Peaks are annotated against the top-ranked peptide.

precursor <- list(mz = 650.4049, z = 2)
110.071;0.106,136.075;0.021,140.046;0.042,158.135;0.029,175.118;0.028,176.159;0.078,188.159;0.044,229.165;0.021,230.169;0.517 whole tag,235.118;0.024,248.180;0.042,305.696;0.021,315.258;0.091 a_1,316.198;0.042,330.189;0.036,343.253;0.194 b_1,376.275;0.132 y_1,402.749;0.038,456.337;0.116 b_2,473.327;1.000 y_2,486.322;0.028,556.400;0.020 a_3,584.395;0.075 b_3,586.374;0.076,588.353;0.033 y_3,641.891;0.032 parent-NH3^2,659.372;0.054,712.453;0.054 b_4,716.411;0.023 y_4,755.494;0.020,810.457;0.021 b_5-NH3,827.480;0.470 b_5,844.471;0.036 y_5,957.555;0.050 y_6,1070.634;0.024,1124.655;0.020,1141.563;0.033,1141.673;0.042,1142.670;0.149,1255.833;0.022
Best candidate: [+229.1629]-LLQQDPK[+229.1629] (confidence 99%)
Mods: a TMT 6/10/11-plex tag on the N-terminus and a TMT 6/10/11-plex tag on K7 | Error: -0.9 ppm | Cleavages seen: 6 of 6 | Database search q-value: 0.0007 | Source protein: Protein kinase domain-containing protein (NEMVEDRAFT_v1g236378, A7RIL6) | Organism: Nematostella vectensis

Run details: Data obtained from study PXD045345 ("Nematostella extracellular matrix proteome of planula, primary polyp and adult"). The sample under study is from Nematostella vectensis. Sample details: material: decellularized mesoglea (extracellular matrix). Enzymatic digestion was performed using trypsin. Spectrometer: Q Exactive.